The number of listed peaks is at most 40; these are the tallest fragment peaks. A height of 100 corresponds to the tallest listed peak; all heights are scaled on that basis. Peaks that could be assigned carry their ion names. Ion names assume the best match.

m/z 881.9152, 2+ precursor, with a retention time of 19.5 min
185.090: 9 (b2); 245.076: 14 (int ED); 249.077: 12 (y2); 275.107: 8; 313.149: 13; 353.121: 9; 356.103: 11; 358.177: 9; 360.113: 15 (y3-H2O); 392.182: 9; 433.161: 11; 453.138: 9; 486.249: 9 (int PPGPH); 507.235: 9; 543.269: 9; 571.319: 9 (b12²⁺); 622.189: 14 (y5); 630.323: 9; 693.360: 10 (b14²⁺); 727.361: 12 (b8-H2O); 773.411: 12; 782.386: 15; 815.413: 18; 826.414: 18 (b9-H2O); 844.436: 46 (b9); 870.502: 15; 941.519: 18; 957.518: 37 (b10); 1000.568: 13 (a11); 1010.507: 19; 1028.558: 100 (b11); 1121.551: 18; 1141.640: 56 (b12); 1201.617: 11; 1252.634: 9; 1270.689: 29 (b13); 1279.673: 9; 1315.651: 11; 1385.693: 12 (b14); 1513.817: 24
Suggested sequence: SPPGPHTAVLALEDEDD
Certainty: very strong
Next best: none found
Modified residues: none
Calculated mass: 1761.8057 Da
Bond coverage: 8 of 16
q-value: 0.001
Protein: Low-density lipoprotein receptor-related protein 10 (LRP10, Q7Z4F1)
Protein positions: 674-690
Protein's organism: Homo sapiens
Measured neutral mass: 1761.816 Da

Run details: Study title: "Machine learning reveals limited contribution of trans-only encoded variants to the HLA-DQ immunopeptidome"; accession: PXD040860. Source species: Homo sapiens. Sample details: run type: fraction series; strain: IHW09093; material: HLA-homozygous B lymphoblastoid cells; medium: RPMI with 15% fetal bovine serum and sodium pyruvate; extract: HLA-DQ-bound peptides (SPVL3 antibody affinity eluate); fraction: RP-HPLC fraction 21. Digestion protocol: none (no protease). Recorded on TripleTOF 5600.